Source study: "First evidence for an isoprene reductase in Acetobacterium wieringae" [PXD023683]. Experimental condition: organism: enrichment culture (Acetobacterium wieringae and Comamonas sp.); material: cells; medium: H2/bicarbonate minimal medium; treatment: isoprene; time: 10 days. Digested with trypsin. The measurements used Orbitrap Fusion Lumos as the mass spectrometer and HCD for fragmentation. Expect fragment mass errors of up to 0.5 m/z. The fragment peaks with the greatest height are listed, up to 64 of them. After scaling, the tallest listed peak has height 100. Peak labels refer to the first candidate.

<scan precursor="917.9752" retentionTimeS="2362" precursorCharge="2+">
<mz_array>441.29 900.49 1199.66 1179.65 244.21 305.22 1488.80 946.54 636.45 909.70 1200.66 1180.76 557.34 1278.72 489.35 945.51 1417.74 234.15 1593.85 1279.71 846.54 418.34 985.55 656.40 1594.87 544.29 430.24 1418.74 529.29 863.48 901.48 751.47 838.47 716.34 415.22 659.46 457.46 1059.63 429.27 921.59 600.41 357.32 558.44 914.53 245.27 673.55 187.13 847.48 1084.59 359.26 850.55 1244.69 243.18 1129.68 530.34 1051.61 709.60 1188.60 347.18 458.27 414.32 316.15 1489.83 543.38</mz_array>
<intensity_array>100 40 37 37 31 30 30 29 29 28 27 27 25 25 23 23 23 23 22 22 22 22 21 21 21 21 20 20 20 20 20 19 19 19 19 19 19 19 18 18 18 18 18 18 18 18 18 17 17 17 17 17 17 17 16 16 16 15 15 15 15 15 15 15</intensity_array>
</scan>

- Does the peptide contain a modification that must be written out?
  No modifications to list.

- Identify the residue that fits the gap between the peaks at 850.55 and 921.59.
  The residue matching the gap of 71.04 is alanine (A), residue mass 71.04.

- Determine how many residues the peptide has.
  The peptide is 17 residues long.

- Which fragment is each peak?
  234.15 (y2 +SK) | 305.22 (y3 +A) | 418.34 (y4 +L) | 489.35 (y5 +A) | 636.45 (y6 +F) | 751.47 (y7 +D) | 850.55 (y8 +V) | 921.59 (y9 +A) | 1179.65 (y11 +EE) | 1278.72 (y12 +V) | 1593.85 (y15 +DAE) | 357.32 (b3 +KID) | 557.34 (b5 +AE) | 656.40 (b6 +V) | 914.53 (b8 +EE) | 985.55 (b9 +A) | 1084.59 (b10 +V) | 1199.66 (b11 +D) | 600.41 (b11^2) | 1417.74 (b13 +FA) | 709.60 (b13^2) | 529.29 (a5) | 1180.76 (y11 isotope) | 1200.66 (b11 isotope) | 1279.71 (y12 isotope) | 1418.74 (b13 isotope) | 1594.87 (y15 isotope)

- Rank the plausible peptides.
  KIDAEVEEAVDFALASK
Confidence: near certain
Alternatives: none